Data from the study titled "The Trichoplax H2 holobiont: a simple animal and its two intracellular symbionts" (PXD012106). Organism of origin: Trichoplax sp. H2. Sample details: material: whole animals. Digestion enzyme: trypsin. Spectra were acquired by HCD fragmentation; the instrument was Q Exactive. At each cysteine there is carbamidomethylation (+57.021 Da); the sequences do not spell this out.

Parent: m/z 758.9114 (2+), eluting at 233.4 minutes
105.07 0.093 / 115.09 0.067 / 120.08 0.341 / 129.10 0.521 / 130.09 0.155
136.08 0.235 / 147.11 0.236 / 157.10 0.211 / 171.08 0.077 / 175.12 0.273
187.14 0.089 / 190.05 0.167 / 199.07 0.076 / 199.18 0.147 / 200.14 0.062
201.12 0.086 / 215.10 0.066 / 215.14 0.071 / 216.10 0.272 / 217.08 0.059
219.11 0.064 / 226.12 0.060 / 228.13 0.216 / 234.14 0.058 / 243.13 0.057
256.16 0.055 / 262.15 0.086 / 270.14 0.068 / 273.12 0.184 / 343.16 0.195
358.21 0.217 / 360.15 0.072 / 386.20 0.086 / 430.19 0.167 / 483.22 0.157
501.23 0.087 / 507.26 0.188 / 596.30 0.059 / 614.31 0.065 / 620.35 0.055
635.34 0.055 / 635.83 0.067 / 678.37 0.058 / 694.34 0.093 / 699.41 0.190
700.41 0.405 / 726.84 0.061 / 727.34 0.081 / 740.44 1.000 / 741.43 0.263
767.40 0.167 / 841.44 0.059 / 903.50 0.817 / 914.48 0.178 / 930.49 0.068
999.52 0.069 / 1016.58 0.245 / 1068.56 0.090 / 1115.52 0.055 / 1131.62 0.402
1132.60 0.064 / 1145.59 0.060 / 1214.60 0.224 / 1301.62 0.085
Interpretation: ASGGLDIYPVNAIAR (99%)
PTMs: none
Calculated monoisotopic mass: 1515.8045 Da
Precursor error: +2.4 ppm
Explained intensity: 44%
Bonds covered: 7 of 14
Residues whose order the peaks leave open: A1-G3, P9-A14
Matched peaks: 136.08 (imm Y); 175.12 (y1+); 216.10 (b3+); 228.13 (int GGL); 256.16 (int AIA); 273.12 (b4+); 343.16 (int GGLD); 358.21 (a5+); 386.20 (b5+); 483.22 (b6-H2O+); 501.23 (b6+); 596.30 (b7-H2O+); 614.31 (b7+); 740.44 (y7+); 903.50 (y8+); 1016.58 (y9+); 1131.62 (y10+)